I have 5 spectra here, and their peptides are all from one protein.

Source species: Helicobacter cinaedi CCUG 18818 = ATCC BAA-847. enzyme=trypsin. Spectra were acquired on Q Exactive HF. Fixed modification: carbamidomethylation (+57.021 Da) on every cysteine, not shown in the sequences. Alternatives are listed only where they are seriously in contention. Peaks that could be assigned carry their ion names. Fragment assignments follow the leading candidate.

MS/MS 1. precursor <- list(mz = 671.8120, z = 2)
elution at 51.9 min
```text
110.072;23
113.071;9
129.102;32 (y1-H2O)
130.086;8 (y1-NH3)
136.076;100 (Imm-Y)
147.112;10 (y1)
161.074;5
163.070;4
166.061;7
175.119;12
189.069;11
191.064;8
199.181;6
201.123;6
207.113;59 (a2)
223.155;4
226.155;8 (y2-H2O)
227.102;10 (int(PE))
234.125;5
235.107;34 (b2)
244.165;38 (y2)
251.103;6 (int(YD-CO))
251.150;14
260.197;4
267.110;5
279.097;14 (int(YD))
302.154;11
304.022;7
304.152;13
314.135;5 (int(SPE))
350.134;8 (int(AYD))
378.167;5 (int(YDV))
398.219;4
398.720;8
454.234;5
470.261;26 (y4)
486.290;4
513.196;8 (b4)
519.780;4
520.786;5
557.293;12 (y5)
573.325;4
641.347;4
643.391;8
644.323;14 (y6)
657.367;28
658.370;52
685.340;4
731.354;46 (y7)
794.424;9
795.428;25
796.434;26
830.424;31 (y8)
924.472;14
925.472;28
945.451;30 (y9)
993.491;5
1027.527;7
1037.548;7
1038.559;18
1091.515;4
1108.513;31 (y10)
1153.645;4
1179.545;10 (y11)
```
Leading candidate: YAYDVSSSPEPK
Conf.: 99%

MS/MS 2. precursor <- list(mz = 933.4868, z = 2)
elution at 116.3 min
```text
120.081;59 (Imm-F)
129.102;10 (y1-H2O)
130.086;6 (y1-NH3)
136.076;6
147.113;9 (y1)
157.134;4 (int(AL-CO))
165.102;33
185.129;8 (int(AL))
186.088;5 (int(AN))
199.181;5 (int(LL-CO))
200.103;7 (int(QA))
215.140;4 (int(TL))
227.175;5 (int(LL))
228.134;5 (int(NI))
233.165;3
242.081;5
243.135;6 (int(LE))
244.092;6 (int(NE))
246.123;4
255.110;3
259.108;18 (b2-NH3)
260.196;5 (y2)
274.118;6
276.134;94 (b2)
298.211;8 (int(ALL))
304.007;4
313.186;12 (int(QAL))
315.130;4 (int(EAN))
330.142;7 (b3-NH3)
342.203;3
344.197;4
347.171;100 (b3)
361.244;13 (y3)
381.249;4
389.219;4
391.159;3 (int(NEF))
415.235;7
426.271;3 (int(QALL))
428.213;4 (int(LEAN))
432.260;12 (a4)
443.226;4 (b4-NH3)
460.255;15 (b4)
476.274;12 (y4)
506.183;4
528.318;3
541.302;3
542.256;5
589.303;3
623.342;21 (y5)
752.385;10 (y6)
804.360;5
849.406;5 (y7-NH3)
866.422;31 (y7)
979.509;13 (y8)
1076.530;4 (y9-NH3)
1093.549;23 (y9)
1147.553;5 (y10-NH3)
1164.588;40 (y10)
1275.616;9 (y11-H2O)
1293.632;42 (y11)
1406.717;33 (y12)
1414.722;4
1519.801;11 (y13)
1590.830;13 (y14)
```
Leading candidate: FQALLEANINEFDTLK
Conf.: 99%

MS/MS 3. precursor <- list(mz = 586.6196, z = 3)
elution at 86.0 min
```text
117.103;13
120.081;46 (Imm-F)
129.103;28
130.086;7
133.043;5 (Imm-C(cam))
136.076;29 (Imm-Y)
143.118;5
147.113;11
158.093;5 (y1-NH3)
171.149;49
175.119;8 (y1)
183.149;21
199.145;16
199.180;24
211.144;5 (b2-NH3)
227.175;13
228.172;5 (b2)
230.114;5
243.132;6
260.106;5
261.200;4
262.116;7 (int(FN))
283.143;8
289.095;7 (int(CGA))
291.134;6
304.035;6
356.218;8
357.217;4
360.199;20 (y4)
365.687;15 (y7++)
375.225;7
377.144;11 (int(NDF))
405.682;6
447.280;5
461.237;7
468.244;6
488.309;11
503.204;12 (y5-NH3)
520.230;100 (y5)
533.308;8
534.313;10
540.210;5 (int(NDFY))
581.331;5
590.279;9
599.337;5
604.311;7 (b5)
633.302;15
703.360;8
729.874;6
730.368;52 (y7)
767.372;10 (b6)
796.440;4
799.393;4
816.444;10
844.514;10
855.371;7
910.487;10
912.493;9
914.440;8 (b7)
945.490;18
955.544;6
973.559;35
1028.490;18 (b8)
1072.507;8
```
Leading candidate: VKNDFYFNPICGAGR
Conf.: 99%
Further peaks fit a co-eluting peptide: VVEGSIVLLDK, charge 2, m/z 586.35; its peaks: 147.113 (y1), 199.145 (b2), 375.225 (y3), 488.309 (y4), 844.514 (y8), 973.559 (y9)

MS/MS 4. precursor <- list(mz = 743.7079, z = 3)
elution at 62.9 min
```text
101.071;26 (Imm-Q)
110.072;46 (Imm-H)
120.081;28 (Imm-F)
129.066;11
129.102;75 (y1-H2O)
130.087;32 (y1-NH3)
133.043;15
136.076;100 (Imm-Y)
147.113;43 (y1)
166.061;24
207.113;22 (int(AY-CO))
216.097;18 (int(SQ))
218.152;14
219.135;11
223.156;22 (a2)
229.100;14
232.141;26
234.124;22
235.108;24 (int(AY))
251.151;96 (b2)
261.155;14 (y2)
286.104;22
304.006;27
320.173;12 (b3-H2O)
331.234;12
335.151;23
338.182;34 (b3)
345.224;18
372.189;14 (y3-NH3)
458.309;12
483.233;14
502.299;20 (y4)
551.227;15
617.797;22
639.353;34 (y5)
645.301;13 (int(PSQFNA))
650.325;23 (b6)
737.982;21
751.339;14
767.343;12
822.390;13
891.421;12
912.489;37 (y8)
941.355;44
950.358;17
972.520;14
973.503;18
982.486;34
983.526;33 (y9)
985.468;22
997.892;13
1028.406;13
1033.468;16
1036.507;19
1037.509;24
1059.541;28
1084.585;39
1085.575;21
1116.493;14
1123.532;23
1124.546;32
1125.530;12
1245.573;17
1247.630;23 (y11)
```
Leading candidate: LHSPSQFNAYTASSVHLQNK
Conf.: 99%

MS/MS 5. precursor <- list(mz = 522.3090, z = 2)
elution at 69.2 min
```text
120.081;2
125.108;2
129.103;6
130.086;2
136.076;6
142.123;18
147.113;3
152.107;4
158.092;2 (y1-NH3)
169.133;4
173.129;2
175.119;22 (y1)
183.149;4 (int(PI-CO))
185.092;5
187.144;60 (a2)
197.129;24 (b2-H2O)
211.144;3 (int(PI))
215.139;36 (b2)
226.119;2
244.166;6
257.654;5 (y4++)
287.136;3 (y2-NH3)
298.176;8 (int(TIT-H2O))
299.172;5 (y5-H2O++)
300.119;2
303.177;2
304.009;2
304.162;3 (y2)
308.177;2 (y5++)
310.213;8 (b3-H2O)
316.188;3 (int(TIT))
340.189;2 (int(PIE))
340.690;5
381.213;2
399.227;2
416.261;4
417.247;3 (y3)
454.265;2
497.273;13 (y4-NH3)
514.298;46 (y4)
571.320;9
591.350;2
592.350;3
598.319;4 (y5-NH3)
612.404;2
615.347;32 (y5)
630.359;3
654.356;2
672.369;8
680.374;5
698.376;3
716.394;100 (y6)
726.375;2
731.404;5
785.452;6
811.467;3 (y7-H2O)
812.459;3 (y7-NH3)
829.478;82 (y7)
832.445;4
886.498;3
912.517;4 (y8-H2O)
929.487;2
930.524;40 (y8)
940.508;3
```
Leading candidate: ITITTPIER
Conf.: 99%

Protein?
NADH dehydrogenase subunit G (nuoG, A0AAI8MLV2).

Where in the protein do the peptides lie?
VKNDFYFNPICGAGR (270-284), YAYDVSSSPEPK (285-296), ITITTPIER (469-477), FQALLEANINEFDTLK (510-525), LHSPSQFNAYTASSVHLQNK (730-749).

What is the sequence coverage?
Coverage by residue: 72 of 840 (9%).